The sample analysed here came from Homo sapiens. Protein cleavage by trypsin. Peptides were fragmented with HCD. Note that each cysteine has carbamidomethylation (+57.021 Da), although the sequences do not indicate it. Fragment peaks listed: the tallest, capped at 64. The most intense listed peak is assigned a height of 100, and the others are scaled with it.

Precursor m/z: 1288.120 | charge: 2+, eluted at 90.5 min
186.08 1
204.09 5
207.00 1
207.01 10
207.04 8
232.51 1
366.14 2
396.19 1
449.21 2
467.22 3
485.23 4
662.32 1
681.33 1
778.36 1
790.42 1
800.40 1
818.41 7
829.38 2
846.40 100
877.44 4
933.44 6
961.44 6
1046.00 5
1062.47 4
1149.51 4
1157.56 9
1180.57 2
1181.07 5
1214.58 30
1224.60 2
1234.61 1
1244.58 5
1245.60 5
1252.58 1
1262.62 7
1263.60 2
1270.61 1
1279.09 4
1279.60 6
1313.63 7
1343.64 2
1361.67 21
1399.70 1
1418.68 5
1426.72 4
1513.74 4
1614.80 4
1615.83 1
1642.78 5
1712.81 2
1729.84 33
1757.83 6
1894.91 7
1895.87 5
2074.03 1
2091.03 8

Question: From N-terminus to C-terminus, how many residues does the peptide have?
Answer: It contains 26 residues.

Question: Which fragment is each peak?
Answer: 662.32 -> y6, 846.40 -> y8 +PS, 961.44 -> y9 +D, 1157.56 -> y11 +PV, 1214.58 -> y12 +G, 1313.63 -> y13 +V, 1426.72 -> y14 +L, 1513.74 -> y15 +S, 1642.78 -> y16 +E, 1757.83 -> y17 +D, 1894.91 -> y18 +H, 2091.03 -> y20 +PV, 1046.00 -> y20++, 1180.57 -> y23++ +PTA, 1252.58 -> y25++ +GS, 485.23 -> b6, 818.41 -> b9 +PVH, 933.44 -> b10 +D, 1062.47 -> b11 +E, 1149.51 -> b12 +S, 1262.62 -> b13 +L, 1361.67 -> b14 +V, 681.33 -> b14++, 1418.68 -> b15 +G, 1614.80 -> b17 +PV, 1729.84 -> b18 +D, 829.38 -> y8-NH3, 396.19 -> b5-H2O, 467.22 -> b6-H2O, 800.40 -> b9-H2O, 1244.58 -> b13-H2O, 1343.64 -> b14-H2O, 790.42 -> a9, 1234.61 -> a13, 1279.09 -> p-H2O++, 1279.60 -> p-NH3++, 449.21 -> int PVHD, 1181.07 -> y23++ isotope

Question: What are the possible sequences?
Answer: {"AGSPTAPVHDESLVGPVDPSSGQQSR": "near certain, 99%"}

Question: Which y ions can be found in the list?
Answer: y6, y8, y9, y11, y12, y13, y14, y15, y16, y17, y18, y20, y23 and y25.

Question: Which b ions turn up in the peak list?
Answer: b6, b9, b10, b11, b12, b13, b14, b15, b17 and b18.